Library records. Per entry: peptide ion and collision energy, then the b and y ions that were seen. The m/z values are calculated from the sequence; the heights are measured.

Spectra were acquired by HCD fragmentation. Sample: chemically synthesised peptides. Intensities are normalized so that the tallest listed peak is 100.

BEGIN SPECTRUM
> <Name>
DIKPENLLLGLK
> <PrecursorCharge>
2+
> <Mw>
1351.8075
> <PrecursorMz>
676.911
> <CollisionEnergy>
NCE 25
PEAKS
147.113: 6 y1
229.118: 4 b2
260.197: 3 y2
317.218: 7 y3
357.213: 6 b3
430.302: 5 y4
498.808: 5 y9 2+
518.805: 1 b9 2+
543.386: 1 y5
547.316: 3 b10 2+
562.856: 66 y10 2+
619.398: 52 y11 2+
656.471: 1 y6
770.513: 2 y7
810.436: 1 b7
899.556: 1 y8
923.520: 2 b8
996.609: 100 y9
1036.604: 3 b9
1093.625: 5 b10
1124.704: 3 y10
1206.709: 4 b11
END SPECTRUM

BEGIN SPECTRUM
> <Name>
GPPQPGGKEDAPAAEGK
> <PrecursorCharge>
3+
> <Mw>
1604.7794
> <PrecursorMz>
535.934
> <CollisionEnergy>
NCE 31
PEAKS
147.113: 8 y1
155.081: 19 b2
204.134: 28 y2
252.134: 1 b3
286.656: 19 y6 2+
333.177: 7 y3
380.193: 54 b4
404.214: 9 y4
424.717: 10 b9 2+
444.209: 3 y9 2+
475.251: 6 y5
477.246: 3 b5
482.230: 18 b10 2+
508.256: 3 y10 2+
517.749: 6 b11 2+
534.267: 3 b6
565.278: 7 y12 2+
566.275: 5 b12 2+
572.304: 52 y6
591.289: 7 b7
601.794: 4 b13 2+
613.804: 100 y13 2+
637.312: 6 b14 2+
643.341: 20 y7
677.833: 2 y14 2+
701.833: 8 b15 2+
719.383: 7 b8
726.360: 20 y15 2+
730.344: 2 b16 2+
758.368: 19 y8
887.411: 14 y9
1034.490: 6 b11
1226.601: 9 y13
END SPECTRUM

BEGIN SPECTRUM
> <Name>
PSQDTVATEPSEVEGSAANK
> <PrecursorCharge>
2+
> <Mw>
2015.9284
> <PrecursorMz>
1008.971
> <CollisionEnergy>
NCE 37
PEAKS
147.113: 10 y1
185.092: 34 b2
261.156: 35 y2
313.151: 43 b3
332.193: 23 y3
403.230: 24 y4
428.178: 100 b4
490.262: 17 y5
496.238: 8 y10 2+
529.225: 29 b5
547.283: 59 y6
628.294: 13 b6
676.326: 37 y7
699.331: 9 b7
775.394: 17 y8
800.378: 5 b8
904.437: 5 y9
929.421: 5 b9
991.469: 5 y10
1088.522: 62 y11
1217.564: 8 y12
1318.612: 14 y13
1389.649: 18 y14
1488.718: 4 y15
1589.765: 3 y16
END SPECTRUM

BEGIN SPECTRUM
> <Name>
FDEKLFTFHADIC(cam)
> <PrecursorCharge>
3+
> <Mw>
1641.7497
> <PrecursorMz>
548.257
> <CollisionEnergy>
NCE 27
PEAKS
179.048: 88 y1
263.103: 8 b2
292.133: 5 y2
390.700: 1 b6 2+
392.145: 4 b3
407.159: 1 y3
441.224: 1 b7 2+
478.197: 1 y4
520.240: 2 b4
583.287: 7 b9 2+
615.255: 1 y5
618.806: 5 b10 2+
626.313: 1 y10 2+
633.324: 4 b5
676.320: 100 b11 2+
690.834: 2 y11 2+
732.862: 22 b12 2+
748.348: 4 y12 2+
762.324: 1 y6
780.393: 2 b6
863.372: 2 y7
881.440: 1 b7
1010.440: 1 y8
1028.509: 2 b8
1123.524: 1 y9
1165.568: 1 b9
1351.632: 1 b11
END SPECTRUM

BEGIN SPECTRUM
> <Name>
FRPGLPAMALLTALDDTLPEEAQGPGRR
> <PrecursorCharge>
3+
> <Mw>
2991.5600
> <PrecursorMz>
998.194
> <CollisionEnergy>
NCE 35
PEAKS
175.119: 100 y1
201.118: 51 b3 2+
304.177: 30 b2
371.209: 16 y7 2+
435.731: 26 y8 2+
435.736: 26 b8 2+
471.255: 38 b9 2+
527.797: 16 b10 2+
548.778: 43 y10 2+
571.335: 16 b5
605.320: 16 y11 2+
655.844: 80 y12 2+
713.358: 42 y13 2+
870.454: 24 y8
870.465: 24 b8
941.503: 43 b9
1096.549: 23 y10
1127.578: 17 y21 2+
1211.623: 25 y23 2+
1268.718: 19 b12
1339.755: 14 b13
1345.203: 39 y26 2+
1425.708: 13 y13
1540.735: 17 y14
1567.866: 17 b15
END SPECTRUM

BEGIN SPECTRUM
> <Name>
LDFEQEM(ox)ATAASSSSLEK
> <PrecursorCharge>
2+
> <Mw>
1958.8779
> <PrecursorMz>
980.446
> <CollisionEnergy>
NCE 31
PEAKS
147.113: 11 y1
229.118: 19 b2
276.155: 12 y2
376.187: 21 b3
389.239: 8 y3
476.271: 15 y4
505.229: 18 b4
563.304: 20 y5
633.288: 9 b5
650.336: 21 y6
728.335: 4 y14 2+
737.368: 54 y7
762.330: 11 b6
808.405: 49 y8
879.442: 54 y9
909.366: 6 b7
980.490: 100 y10
1051.527: 51 y11
1198.562: 44 y12
1327.605: 33 y13
1455.663: 15 y14
END SPECTRUM

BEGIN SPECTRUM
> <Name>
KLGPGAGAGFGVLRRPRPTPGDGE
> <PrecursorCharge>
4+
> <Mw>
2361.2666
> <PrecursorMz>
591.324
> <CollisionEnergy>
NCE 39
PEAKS
148.060: 72 y1
205.082: 12 y2
242.186: 26 b2
299.208: 16 b3
320.109: 7 y3
453.282: 6 b5
474.183: 21 y5
564.337: 7 b17 3+
581.341: 11 b7
594.652: 7 y17 3+
596.688: 7 b18 3+
613.659: 16 y18 3+
637.338: 14 y19 3+
656.345: 22 y20 3+
688.696: 81 y21 3+
707.703: 100 y22 3+
709.399: 12 b9
725.400: 12 y13 2+
753.910: 24 y14 2+
827.445: 10 y15 2+
855.955: 30 y16 2+
856.468: 23 b10
891.474: 11 y17 2+
919.985: 53 y18 2+
925.437: 15 y9
955.503: 23 y19 2+
984.014: 58 y20 2+
END SPECTRUM

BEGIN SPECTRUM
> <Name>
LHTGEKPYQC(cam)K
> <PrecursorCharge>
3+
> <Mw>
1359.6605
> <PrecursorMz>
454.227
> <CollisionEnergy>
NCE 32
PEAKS
147.113: 14 y1
251.150: 100 b2
307.143: 39 y2
348.163: 50 y5 2+
352.198: 7 b3
409.219: 3 b4
412.210: 11 y6 2+
435.202: 15 y3
505.242: 15 y8 2+
538.262: 7 b5
555.766: 57 y9 2+
598.265: 35 y4
607.785: 3 b10 2+
624.296: 8 y10 2+
666.357: 3 b6
695.318: 88 y5
823.413: 10 y6
952.456: 2 y7
1009.477: 4 y8
END SPECTRUM

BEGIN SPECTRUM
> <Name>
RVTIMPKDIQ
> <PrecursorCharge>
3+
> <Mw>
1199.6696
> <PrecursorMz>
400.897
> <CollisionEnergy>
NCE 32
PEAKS
147.076: 24 y1
256.177: 4 b2
260.160: 4 y2
300.671: 4 y5 2+
357.224: 42 b3
470.309: 100 b4
471.265: 7 b8 2+
503.282: 8 y4
600.335: 42 y5
601.349: 41 b5
731.376: 3 y6
941.524: 4 b8
END SPECTRUM